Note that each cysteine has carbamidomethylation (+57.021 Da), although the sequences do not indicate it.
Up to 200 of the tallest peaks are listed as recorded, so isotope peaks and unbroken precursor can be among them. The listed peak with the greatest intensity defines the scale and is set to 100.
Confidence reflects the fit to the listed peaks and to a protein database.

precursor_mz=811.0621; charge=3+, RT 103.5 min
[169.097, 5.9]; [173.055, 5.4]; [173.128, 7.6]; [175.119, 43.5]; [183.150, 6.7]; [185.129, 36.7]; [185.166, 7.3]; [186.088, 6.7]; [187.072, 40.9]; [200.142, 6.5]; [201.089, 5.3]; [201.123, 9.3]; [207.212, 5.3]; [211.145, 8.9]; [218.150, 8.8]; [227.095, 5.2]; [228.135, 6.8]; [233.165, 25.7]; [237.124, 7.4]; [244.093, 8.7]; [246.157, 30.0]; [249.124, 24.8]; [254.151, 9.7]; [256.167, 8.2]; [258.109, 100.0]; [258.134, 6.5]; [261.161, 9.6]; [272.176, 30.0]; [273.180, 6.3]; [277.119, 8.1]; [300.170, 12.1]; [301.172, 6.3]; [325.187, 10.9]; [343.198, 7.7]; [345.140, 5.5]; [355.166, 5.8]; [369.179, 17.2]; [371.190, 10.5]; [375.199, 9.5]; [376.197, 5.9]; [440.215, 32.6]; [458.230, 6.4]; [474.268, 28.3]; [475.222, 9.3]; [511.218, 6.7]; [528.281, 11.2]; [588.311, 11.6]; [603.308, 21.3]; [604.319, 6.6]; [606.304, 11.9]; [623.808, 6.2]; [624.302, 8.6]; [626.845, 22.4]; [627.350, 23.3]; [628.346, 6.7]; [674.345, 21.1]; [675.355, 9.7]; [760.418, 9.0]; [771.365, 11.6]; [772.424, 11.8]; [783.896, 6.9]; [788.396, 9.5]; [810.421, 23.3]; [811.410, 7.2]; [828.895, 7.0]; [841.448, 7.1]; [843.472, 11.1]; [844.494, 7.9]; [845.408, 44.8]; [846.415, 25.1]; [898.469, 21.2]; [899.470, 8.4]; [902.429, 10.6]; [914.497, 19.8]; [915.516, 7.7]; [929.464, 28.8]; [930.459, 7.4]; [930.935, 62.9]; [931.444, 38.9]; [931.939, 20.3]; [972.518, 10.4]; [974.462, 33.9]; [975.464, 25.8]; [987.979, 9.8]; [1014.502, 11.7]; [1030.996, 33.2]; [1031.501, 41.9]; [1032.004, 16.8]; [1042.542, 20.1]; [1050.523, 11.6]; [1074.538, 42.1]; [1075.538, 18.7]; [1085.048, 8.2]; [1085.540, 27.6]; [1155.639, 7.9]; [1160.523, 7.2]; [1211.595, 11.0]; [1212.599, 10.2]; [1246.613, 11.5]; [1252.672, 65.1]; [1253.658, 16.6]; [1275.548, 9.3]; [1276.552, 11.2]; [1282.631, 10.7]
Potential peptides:
#1 ADALSLGFDTSAAHCAAALLQGDR [0.99]
Formula: C102H163N31O36S
Monoisotopic mass: 2430.1598 Da
Error: +1.9 ppm
Intensity explained: 39%
Backbone bonds with an ion: 17 of 23
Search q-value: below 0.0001
Source protein: Peptidase M22, glycoprotease (Pden_0530, A1AZE8)
Residues: 2-25
Protein's organism: Paracoccus denitrificans
Order not shown by the fragments: A1-D2, T10-A12, A18-L19, Q21-D23
Peak assignments: 175.119 = y1; 187.072 = b2; 256.167 = int AAL; 258.109 = b3; 343.198 = a4; 371.190 = b4; 440.215 = b5-H2O; 458.230 = b5; 475.222 = y4; 588.311 = y5; 606.304 = y11(2+); 771.365 = y15(2+); 772.424 = y7; 828.895 = y16(2+); 843.472 = y8; 902.429 = y17(2+); 914.497 = y9; 930.935 = y18(2+); 931.444 = y18(2+) M+1; 931.939 = y18(2+) M+2; 1030.996 = y20(2+); 1031.501 = y20(2+) M+1; 1032.004 = y20(2+) M+2; 1074.538 = y10; 1075.538 = y10 M+1; 1211.595 = y11; 1212.599 = y11 M+1; 1282.631 = y12

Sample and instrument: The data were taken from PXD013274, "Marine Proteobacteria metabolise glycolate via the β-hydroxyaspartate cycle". Origin (species): Paracoccus denitrificans PD1222. Conditions of this sample: strain: PD1222; material: cells; time: mid-exponential phase; extract: SDS lysate, tryptic peptides (SP3). The protease here was trypsin. Recorded on Q Exactive.